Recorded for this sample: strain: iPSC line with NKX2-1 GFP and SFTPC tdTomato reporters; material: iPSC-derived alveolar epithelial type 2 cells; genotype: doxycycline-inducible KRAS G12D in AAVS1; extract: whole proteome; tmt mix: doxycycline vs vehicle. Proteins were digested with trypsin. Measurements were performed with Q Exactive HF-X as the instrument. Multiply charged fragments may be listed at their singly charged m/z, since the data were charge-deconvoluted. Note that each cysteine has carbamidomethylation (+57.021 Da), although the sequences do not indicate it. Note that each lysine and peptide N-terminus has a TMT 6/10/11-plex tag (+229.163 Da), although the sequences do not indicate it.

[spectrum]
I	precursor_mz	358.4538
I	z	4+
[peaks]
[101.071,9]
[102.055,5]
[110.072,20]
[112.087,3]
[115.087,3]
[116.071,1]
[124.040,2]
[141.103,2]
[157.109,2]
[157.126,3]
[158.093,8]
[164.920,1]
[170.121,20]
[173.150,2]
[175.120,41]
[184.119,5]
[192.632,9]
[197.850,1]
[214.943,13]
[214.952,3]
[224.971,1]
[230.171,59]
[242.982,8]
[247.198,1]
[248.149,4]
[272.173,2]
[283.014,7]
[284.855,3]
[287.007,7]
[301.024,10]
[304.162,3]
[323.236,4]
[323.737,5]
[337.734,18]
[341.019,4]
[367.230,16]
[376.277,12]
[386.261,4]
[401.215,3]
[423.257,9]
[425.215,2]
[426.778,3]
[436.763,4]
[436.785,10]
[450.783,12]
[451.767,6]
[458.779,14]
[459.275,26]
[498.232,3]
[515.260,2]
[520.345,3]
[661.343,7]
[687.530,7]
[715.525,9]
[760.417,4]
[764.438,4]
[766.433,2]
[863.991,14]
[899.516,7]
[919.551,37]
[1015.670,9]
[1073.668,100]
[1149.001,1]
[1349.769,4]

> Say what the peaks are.
101.071	immonium Q
102.055	immonium E
110.072	immonium H
112.087	immonium R-NH3
157.109	y1-H2O
158.093	y1-NH3
175.120	y1
184.119	b1 2+
230.171	intact tag
248.149	b2 2+
284.855	b3 3+
304.162	y2
367.230	b1
426.778	b3 2+
515.260	y4-CH4SO

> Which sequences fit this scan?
{"HQKQM(ox)ER": "95%"}

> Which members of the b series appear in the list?
b1, b2 and b3.

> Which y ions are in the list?
y1 and y2.

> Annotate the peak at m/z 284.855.
m/z: 284.855 | Ion: b3 3+ | Description: the first 3 residues (HQK), charge 3+

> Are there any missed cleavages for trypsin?
1 (after K3).